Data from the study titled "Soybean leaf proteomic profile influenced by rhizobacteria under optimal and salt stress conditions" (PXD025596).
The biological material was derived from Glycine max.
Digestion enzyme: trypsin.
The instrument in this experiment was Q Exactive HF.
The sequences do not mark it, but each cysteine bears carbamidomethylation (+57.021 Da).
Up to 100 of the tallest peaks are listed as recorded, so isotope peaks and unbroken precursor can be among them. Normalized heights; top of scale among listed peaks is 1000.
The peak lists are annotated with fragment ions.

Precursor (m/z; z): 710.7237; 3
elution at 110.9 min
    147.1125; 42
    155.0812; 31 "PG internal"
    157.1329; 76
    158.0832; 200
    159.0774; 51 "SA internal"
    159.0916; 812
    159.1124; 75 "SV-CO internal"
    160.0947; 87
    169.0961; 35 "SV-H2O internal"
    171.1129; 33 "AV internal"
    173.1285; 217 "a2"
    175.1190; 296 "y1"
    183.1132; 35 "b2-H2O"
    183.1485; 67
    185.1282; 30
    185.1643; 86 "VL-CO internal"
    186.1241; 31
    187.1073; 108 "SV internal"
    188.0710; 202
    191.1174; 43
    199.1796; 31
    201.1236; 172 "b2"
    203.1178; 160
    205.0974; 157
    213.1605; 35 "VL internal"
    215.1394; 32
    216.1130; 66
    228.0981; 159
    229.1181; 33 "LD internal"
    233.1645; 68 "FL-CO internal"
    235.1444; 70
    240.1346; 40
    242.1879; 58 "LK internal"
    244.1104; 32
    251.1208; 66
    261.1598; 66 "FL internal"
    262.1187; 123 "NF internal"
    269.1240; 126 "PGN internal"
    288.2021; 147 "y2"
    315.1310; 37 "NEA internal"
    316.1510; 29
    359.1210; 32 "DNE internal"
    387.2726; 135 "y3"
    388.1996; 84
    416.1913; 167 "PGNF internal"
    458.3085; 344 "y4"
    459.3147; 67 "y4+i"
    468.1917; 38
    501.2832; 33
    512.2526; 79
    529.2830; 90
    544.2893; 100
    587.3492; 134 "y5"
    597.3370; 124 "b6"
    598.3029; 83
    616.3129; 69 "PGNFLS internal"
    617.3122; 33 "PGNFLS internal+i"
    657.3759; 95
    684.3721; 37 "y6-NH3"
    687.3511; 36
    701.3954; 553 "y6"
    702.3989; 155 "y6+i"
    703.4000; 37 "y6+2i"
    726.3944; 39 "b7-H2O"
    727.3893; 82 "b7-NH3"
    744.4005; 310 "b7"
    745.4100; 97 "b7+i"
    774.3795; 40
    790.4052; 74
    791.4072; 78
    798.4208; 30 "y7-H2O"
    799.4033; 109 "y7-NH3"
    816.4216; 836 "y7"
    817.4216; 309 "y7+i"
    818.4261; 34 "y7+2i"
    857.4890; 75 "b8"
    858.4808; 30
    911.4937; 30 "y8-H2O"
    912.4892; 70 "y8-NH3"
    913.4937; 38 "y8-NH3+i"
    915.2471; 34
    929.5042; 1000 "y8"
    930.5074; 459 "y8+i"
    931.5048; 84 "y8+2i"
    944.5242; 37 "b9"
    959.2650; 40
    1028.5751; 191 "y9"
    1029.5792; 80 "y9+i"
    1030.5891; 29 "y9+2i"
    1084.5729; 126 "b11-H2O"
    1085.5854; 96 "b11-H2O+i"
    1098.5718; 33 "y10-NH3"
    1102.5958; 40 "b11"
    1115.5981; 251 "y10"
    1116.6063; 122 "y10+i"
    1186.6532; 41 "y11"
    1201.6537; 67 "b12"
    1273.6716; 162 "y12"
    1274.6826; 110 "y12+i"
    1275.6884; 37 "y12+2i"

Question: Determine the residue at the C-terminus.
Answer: Arginine [R].

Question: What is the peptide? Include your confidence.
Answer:
* SLKPGNFLSASVLDNEAVLR (0.99)

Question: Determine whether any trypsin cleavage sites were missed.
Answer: None present.